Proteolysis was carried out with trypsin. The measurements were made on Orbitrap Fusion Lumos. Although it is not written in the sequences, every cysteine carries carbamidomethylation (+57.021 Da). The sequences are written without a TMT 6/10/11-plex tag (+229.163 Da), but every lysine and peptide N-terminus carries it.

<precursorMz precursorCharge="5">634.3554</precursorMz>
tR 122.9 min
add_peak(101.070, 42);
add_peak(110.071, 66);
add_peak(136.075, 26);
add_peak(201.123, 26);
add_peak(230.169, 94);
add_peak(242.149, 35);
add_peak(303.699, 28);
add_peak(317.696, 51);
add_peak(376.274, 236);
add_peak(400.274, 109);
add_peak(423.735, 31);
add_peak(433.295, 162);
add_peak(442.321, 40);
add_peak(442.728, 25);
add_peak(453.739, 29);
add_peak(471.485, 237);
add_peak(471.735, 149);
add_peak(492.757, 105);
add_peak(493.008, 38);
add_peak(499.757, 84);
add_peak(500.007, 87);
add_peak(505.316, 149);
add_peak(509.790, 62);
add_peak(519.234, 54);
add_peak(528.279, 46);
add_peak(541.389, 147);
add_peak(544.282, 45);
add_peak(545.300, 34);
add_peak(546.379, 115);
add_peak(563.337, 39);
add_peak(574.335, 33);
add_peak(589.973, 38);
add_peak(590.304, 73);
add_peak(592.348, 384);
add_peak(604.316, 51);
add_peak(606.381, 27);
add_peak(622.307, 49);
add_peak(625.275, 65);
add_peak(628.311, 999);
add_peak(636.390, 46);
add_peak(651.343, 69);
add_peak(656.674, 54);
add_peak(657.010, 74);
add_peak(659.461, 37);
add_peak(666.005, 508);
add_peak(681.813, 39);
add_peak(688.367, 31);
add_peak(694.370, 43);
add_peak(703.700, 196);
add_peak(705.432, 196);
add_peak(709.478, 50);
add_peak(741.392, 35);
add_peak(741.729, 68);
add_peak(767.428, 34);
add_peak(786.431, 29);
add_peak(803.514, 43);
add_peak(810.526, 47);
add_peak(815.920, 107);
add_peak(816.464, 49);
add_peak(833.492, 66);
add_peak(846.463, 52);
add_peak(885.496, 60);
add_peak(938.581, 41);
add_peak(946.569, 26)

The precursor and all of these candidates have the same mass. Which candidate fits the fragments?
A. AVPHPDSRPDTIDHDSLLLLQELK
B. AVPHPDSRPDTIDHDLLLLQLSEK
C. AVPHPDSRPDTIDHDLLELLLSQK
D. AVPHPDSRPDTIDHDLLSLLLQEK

AVPHPDSRPDTIDHDLLLLQLSEK, option B.

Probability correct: 99%
Peak labels: {"376.274": "y1", "505.316": "y2", "592.348": "y3", "705.432": "y4", "833.492": "y5", "946.569": "y6", "400.274": "b2", "317.696": "b4^2", "846.463": "b6", "423.735": "b6^2", "545.300": "b8^2", "651.343": "b10^2", "815.920": "b13^2", "544.282": "b13^3", "589.973": "b14^3", "628.311": "b15^3", "666.005": "b16^3", "703.700": "b17^3", "741.392": "b18^3", "574.335": "y3-H2O", "816.464": "y5-NH3", "201.123": "int(LS)", "242.149": "int(LQ)", "101.070": "immonium Q", "110.071": "immonium H", "230.169": "tag ion", "590.304": "b14^3 13C", "741.729": "b18^3 13C"}